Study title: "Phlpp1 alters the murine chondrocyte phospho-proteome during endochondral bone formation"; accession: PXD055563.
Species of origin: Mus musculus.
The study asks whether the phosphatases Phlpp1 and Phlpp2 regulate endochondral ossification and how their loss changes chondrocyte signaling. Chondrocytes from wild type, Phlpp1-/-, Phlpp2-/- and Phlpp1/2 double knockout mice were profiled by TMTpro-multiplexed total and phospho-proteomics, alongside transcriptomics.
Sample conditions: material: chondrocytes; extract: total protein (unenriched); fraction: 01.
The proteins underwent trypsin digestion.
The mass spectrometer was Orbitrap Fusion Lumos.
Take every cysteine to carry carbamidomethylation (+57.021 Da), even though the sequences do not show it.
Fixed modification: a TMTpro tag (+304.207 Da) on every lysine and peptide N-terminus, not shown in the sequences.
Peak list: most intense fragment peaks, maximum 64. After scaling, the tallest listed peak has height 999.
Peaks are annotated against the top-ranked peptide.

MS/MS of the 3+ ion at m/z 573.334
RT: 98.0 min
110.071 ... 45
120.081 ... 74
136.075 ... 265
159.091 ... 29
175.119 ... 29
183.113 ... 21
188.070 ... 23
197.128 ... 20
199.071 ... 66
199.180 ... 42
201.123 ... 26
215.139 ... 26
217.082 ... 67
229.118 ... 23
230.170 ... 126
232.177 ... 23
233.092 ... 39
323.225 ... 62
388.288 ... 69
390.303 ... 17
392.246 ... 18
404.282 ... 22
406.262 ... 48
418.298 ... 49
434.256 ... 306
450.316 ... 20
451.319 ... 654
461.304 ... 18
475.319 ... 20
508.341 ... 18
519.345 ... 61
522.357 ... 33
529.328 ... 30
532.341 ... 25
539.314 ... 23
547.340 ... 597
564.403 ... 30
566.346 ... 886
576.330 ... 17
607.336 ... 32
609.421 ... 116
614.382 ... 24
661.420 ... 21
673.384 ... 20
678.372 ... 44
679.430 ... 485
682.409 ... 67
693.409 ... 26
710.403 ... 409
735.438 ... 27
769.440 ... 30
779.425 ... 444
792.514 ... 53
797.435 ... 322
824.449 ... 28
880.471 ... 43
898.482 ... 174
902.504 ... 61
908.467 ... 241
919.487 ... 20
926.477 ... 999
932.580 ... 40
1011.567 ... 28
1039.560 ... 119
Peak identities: [(136.075, "Imm-Y"), (199.071, "internal-SE-H2O"), (201.123, "internal-LD-CO"), (217.082, "internal-SE"), (229.118, "internal-LD"), (406.262, "a1"), (434.256, "b1"), (451.319, "y1"), (519.345, "a2"), (529.328, "b2-H2O"), (547.340, "b2"), (566.346, "y2"), (661.420, "y3-H2O"), (679.430, "y3"), (682.409, "a3"), (710.403, "b3"), (769.440, "a4"), (779.425, "b4-H2O"), (792.514, "y4"), (797.435, "b4"), (898.482, "a5"), (908.467, "b5-H2O"), (926.477, "b5"), (1011.567, "a6"), (1039.560, "b6")]
Likeliest peptide: ELYSEILDK (99%)
Mods: only the fixed ones | Molecular formula: C66[13C]14H130N12[15N]4O24 | Calculated monoisotopic mass: 1716.9795 Da | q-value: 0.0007 | Species: Mus musculus | Order not fixed by the main ion series: none